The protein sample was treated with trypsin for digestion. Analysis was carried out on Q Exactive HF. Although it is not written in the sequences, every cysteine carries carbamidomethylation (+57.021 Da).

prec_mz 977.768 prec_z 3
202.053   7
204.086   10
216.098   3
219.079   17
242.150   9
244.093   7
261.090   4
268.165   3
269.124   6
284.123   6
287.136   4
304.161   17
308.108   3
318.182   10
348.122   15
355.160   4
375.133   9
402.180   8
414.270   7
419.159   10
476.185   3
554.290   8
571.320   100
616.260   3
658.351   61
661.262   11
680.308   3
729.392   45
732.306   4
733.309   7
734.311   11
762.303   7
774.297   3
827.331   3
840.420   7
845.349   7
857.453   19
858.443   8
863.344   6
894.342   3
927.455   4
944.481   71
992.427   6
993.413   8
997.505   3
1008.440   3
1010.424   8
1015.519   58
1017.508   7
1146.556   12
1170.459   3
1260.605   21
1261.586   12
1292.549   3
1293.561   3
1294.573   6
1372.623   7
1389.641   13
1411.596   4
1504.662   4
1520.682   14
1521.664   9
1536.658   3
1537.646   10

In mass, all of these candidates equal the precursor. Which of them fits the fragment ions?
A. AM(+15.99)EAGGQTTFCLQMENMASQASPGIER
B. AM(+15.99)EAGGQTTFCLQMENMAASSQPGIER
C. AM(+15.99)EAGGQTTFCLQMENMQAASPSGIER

Option A. In terms of matched b and y ions, the counts are 20 for A, 18 for B and 17 for C.

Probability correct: 99%
Fragment ions:
y2 304.161
y5 571.320
y6 658.351
y7 729.392
y8 857.453
y9 944.481
y10 1015.519
y11 1146.556
y12 1260.605
y13 1389.641
y14 1520.682
b2 219.079
b3 348.122
b4 419.159
b5 476.185
b7 661.262
b8 762.303
b10 1010.424
b11 1170.459
b13 1411.596
y2-NH3 287.136
y5-NH3 554.290
y8-NH3 840.420
y9-NH3 927.455
y10-H2O 997.505
y13-NH3 1372.623
b3-CH4SO 284.123
b4-CH4SO 355.160
b9-H2O 845.349
a8 734.311
int(SQ) 216.098
int(LQ) 242.150
int(EN) 244.093
int(ME) 261.090
int(PGI) 268.165
int(FC) 308.108
int(MEN) 375.133
int(CLQ) 402.180